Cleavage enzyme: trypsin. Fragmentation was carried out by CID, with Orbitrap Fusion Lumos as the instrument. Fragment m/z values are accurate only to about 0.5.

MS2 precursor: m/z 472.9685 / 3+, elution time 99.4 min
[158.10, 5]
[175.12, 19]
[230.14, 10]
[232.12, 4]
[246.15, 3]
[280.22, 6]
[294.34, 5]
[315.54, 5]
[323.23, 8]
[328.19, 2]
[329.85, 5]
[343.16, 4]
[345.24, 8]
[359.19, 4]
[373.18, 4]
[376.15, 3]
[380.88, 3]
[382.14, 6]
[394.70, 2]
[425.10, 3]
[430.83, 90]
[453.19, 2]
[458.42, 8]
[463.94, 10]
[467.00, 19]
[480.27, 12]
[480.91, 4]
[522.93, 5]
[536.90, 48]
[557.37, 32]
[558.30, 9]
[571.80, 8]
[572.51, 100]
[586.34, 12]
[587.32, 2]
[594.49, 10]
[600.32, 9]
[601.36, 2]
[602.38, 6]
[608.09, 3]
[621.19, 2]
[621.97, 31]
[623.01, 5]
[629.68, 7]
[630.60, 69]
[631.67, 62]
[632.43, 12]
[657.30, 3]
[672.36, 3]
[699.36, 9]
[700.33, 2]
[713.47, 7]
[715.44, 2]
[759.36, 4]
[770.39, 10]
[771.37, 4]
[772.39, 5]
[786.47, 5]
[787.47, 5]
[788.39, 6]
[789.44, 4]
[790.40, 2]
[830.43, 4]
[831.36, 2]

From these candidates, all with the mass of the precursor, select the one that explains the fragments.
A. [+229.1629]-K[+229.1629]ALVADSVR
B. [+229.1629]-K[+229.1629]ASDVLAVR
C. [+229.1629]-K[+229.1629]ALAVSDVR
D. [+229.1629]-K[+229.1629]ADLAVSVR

B, peptide [+229.1629]-K[+229.1629]ASDVLAVR.

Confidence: 99%
What each peak is: 572.51 is b7²⁺; 430.83 is b4²⁺; 630.60 is a2; 536.90 is b6²⁺; 557.37 is y5; 621.97 is b8²⁺; 175.12 is y1; 467.00 is precursor-H2O³⁺; 480.27 is b5²⁺; 230.14 is y4²⁺; 558.30 is y5 13C; 345.24 is y3; 458.42 is y4; 759.36 is y7; 830.43 is y8; 672.36 is y6; 831.36 is y8 13C